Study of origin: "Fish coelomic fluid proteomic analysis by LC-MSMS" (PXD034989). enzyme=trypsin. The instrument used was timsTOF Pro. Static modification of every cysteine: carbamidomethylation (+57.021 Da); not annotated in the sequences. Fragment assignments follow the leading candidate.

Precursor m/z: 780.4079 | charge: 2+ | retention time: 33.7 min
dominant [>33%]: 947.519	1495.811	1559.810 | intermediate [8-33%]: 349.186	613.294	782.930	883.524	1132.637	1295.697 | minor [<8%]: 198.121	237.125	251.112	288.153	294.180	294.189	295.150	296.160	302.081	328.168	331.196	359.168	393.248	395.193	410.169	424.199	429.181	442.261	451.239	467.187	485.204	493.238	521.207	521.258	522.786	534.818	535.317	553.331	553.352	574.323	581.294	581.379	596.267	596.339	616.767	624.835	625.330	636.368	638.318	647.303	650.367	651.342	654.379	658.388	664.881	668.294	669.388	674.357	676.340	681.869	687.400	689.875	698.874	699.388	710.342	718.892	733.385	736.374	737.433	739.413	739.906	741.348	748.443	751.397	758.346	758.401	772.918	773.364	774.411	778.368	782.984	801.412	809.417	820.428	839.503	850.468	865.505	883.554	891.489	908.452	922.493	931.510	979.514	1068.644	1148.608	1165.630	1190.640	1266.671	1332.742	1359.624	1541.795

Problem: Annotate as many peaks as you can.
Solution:
m/z 237.125: a2
m/z 288.153: internal SVT
m/z 331.196: y3-CH4SO
m/z 349.186: internal YGK
m/z 395.193: y3
m/z 410.169: b3-H2O
m/z 467.187: b4-H2O
m/z 485.204: b4
m/z 553.331: internal PVLGSV
m/z 581.294: y5
m/z 596.267: b5-NH3
m/z 613.294: b5
m/z 624.835: b12-H2O++
m/z 625.330: b12-NH3++
m/z 638.318: y6
m/z 687.400: y7-CH4SO
m/z 689.875: y13-H2O++
m/z 698.874: y13++
m/z 710.342: b6
m/z 733.385: y7-H2O
m/z 751.397: y7
m/z 809.417: b7
m/z 850.468: y8
m/z 883.524: y9-CH4SO
m/z 922.493: b8
m/z 947.519: y9
m/z 979.514: b9
m/z 1068.644: y11-CH4SO
m/z 1132.637: y11
m/z 1148.608: b11-NH3
m/z 1165.630: b11
m/z 1266.671: b12
m/z 1295.697: y12
m/z 1332.742: y13-CH4SO
m/z 1559.810: prec

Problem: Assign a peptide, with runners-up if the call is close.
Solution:
1. YTYGKPVLGSVTM(+15.99)K - 0.99

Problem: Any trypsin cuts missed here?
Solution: None.